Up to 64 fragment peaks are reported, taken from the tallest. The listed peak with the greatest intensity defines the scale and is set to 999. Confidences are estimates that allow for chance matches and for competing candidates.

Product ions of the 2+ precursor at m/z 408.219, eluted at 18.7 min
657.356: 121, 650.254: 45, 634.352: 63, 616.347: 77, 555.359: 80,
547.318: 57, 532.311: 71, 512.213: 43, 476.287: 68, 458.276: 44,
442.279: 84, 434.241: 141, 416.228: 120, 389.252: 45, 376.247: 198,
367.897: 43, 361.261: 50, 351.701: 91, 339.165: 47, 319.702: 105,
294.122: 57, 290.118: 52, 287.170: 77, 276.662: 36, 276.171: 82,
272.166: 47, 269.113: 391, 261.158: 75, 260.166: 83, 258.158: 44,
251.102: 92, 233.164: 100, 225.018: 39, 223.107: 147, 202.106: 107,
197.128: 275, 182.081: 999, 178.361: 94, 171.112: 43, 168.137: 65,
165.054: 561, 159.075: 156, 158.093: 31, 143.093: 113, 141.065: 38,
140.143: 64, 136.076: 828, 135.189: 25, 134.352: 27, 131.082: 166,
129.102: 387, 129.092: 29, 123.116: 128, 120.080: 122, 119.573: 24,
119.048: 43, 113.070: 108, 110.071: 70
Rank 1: GTKFLSY - confident, 98%
Mods: none; Molecular formula: C39H58N8O11; Monoisotopic mass: 814.4225 Da; Matched intensity: 51%; Taxon: Homo sapiens; Measured neutral mass: 814.423 Da; Cleavage: one end was not made by the enzyme; Residues the ladder does not order: G1-T2
Ions assigned: 120.080 [imm(F)]; 131.082 [a2]; 136.076 [imm(Y)]; 141.065 [b2-H2O]; 159.075 [b2]; 182.081 [y1]; 233.164 [int FL-CO]; 251.102 [y2-H2O]; 261.158 [int FL]; 269.113 [y2]; 276.171 [int KF]; 287.170 [b3]; 389.252 [int KFL]; 416.228 [b4-H2O]; 434.241 [b4]; 476.287 [int KFLS]; 547.318 [b5]; 616.347 [b6-H2O]; 634.352 [b6]; 657.356 [y5]

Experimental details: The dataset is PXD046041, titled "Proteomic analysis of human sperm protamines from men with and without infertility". The sample was taken from Homo sapiens. Sample conditions: material: sperm; extract: acid-extracted protamines, gel bands of protamine 1 and 2. The digesting enzyme was chymotrypsin. Spectra were acquired on Orbitrap Fusion Lumos.